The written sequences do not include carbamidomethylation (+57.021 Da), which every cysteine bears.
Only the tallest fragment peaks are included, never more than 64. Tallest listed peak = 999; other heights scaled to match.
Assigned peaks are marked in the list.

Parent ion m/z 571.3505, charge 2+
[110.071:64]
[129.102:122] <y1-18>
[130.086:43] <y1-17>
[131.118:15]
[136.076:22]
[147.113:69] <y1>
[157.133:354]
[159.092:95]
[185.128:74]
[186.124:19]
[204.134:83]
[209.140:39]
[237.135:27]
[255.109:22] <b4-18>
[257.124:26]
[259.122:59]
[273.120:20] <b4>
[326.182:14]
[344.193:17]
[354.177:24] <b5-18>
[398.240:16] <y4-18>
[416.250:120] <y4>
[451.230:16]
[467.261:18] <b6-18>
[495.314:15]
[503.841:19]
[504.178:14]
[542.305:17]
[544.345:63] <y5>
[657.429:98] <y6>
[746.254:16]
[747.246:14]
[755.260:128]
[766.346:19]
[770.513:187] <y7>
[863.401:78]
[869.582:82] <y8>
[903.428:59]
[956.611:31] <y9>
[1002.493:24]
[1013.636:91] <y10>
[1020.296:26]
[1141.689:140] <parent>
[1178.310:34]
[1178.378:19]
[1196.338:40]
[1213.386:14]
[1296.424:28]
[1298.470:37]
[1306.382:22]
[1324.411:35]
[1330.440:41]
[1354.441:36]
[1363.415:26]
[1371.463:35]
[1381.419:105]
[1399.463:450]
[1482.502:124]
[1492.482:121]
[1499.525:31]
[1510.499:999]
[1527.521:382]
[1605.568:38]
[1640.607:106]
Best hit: GAGSVLLKPATK (99%)
Elemental formula: C51H92N14O15 | Theoretical neutral mass: 1140.6867 Da | Share of listed intensity explained: 22% | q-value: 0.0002 | Order taken from the database: G1-A2, P9-T11

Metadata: Protease used: trypsin. The spectra were recorded on Orbitrap Exploris 480.